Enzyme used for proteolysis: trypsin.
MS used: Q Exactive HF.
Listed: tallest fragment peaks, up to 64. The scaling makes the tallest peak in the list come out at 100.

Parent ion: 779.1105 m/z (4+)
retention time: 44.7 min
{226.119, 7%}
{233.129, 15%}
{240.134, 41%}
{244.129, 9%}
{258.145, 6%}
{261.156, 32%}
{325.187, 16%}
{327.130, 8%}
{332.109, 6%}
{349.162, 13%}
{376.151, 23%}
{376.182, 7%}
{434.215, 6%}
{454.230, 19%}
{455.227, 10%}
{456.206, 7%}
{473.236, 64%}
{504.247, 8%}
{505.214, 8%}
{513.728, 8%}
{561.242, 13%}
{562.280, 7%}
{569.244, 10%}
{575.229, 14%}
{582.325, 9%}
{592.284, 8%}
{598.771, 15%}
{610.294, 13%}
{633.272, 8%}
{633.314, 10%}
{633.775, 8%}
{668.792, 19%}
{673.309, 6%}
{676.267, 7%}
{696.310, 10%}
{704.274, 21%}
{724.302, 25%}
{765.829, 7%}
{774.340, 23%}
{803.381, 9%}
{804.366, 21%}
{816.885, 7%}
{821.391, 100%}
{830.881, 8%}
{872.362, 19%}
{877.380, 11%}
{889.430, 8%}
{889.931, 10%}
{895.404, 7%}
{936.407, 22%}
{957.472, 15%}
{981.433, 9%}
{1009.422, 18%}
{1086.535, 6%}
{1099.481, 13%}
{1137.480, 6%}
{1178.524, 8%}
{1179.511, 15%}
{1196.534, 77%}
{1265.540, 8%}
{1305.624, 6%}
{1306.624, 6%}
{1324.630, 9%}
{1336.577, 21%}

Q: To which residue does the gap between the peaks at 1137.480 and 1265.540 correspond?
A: Here the gap is 128.060, a match for glutamine (Q) with its residue mass of 128.059.

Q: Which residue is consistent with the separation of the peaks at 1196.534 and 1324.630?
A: Peak-to-peak difference 128.096; matches lysine (K), residue mass 128.095.

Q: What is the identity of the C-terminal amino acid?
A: K, that is, lysine.

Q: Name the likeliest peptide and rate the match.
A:
1. SDEKDEPAHQQAPNIEKPYDPNHPDNK: firm

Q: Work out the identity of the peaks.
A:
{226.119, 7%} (?)
{233.129, 15%} (?)
{240.134, 41%} (internal-EK-H2O)
{244.129, 9%} (y2-NH3)
{258.145, 6%} (internal-EK)
{261.156, 32%} (y2)
{325.187, 16%} (internal-PNI)
{327.130, 8%} (internal-DPN)
{332.109, 6%} (b3)
{349.162, 13%} (internal-PNH)
{376.151, 23%} (internal-PYD)
{376.182, 7%} (y3)
{434.215, 6%} (internal-PAHQ)
{454.230, 19%} (internal-PNIE)
{455.227, 10%} (y4-H2O)
{456.206, 7%} (y4-NH3)
{473.236, 64%} (y4)
{504.247, 8%} (internal-KPYD)
{505.214, 8%} (b9++)
{513.728, 8%} (?)
{561.242, 13%} (internal-PNHPD)
{562.280, 7%} (?)
{569.244, 10%} (b10++)
{575.229, 14%} (b5)
{582.325, 9%} (internal-PNIEK)
{592.284, 8%} (y5-H2O)
{598.771, 15%} (y10++)
{610.294, 13%} (y5)
{633.272, 8%} (b11++)
{633.314, 10%} (internal-PAHQQA)
{633.775, 8%} (b11++ M+1)
{668.792, 19%} (b12++)
{673.309, 6%} (?)
{676.267, 7%} (?)
{696.310, 10%} (?)
{704.274, 21%} (b6)
{724.302, 25%} (internal-PYDPNH)
{765.829, 7%} (b14-NH3++)
{774.340, 23%} (b14++)
{803.381, 9%} (y7-H2O)
{804.366, 21%} (y7-NH3)
{816.885, 7%} (?)
{821.391, 100%} (y7)
{830.881, 8%} (b15++)
{872.362, 19%} (b8)
{877.380, 11%} (?)
{889.430, 8%} (y15++)
{889.931, 10%} (y15++ M+1)
{895.404, 7%} (b16++)
{936.407, 22%} (?)
{957.472, 15%} (?)
{981.433, 9%} (a9)
{1009.422, 18%} (b9)
{1086.535, 6%} (?)
{1099.481, 13%} (y9)
{1137.480, 6%} (b10)
{1178.524, 8%} (y10-H2O)
{1179.511, 15%} (y10-NH3)
{1196.534, 77%} (y10)
{1265.540, 8%} (b11)
{1305.624, 6%} (?)
{1306.624, 6%} (y11-H2O)
{1324.630, 9%} (y11)
{1336.577, 21%} (b12)

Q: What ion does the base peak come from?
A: Ion: y7. m/z: 821.391. Corresponds to the last 7 residues (PNHPDNK), charge 1+.

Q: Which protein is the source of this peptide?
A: ATP-dependent zinc metalloprotease FtsH (ftsH, A0A0E7WS66), residues 671 to 697.

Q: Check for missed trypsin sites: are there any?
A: Missed cleavage count: 1; located after K4.